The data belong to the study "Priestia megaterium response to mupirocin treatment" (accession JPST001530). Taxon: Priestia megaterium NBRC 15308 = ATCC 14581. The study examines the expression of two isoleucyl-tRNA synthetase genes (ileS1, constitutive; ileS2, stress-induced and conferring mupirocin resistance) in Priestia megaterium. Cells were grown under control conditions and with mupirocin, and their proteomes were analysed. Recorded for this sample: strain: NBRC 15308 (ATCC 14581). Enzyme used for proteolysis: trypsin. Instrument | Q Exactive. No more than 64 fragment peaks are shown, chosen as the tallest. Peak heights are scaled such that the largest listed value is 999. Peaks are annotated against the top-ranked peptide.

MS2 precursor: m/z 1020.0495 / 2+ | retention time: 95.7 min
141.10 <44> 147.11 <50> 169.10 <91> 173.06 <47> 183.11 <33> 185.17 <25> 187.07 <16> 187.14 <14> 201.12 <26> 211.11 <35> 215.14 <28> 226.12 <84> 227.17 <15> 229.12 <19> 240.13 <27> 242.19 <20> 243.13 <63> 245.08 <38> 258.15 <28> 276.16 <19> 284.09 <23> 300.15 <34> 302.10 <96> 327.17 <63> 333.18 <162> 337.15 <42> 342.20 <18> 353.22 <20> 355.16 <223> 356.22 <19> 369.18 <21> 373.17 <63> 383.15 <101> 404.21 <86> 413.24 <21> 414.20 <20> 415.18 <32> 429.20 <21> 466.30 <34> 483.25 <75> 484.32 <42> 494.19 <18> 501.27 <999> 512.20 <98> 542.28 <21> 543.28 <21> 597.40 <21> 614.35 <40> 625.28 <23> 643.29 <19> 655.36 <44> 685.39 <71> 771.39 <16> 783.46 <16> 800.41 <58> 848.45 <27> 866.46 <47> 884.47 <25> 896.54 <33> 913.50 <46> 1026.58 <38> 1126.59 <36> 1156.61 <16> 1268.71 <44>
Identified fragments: 141.10 internal PA-CO; 147.11 y1; 169.10 internal PA; 173.06 internal GD; 187.07 internal DA; 201.12 a2; 211.11 b2-H2O; 215.14 internal EL-CO; 226.12 internal PAG; 227.17 internal LI; 229.12 b2; 242.19 internal LK; 243.13 internal EL; 245.08 internal DE; 258.15 a3; 276.16 y2; 284.09 internal GDE-H2O; 300.15 internal IDA; 302.10 internal GDE; 333.18 y3; 342.20 internal LID; 353.22 internal AIPA; 355.16 internal PAGE; 356.22 internal LEL; 383.15 b4-H2O; 404.21 y4; 413.24 internal LIDA; 415.18 internal GDEL; 483.25 y5-H2O; 501.27 y5; 512.20 b5-H2O; 614.35 y6; 625.28 b6-H2O; 643.29 b6; 685.39 y7; 771.39 b7; 800.41 y8; 866.46 b8-H2O; 884.47 b8; 913.50 y9; 1026.58 y10; 1126.59 b10; 1268.71 y12
Assignment: EVGDELKLELIDAIPAGEK, 0.99
Explained intensity: 83% | Bonds covered: 14 of 18 | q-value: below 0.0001 | Taxon: Priestia megaterium | Observed mass: 2038.084 Da